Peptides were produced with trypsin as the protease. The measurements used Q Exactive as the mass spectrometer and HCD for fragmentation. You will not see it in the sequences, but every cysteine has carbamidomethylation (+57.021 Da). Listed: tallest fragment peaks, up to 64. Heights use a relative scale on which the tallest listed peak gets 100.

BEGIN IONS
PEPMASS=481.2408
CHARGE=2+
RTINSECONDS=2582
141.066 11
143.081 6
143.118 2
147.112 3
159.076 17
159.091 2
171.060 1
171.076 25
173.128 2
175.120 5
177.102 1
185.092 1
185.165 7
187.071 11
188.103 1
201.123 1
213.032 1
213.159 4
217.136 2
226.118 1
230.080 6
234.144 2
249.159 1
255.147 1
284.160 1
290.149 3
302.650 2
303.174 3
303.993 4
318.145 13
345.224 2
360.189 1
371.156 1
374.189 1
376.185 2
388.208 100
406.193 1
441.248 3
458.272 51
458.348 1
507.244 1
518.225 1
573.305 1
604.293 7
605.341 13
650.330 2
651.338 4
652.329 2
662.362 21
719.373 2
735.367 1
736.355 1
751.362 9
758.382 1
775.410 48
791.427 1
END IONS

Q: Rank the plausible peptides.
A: GEP(+15.99)GFP(+15.99)GLR
Assignment confidence: probable, 90%

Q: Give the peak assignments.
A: 143.081 [internal P(+15.99)G-CO] | 159.076 [a2+] | 171.076 [internal P(+15.99)G] | 175.120 [y1+] | 187.071 [b2+] | 284.160 [internal P(+15.99)GL] | 303.174 [y5++] | 318.145 [internal P(+15.99)GF] | 345.224 [y3+] | 388.208 [y7++] | 441.248 [y4-NH3+] | 458.272 [y4+] | 605.341 [y5+] | 662.362 [y6+] | 758.382 [y7-NH3+] | 775.410 [y7+]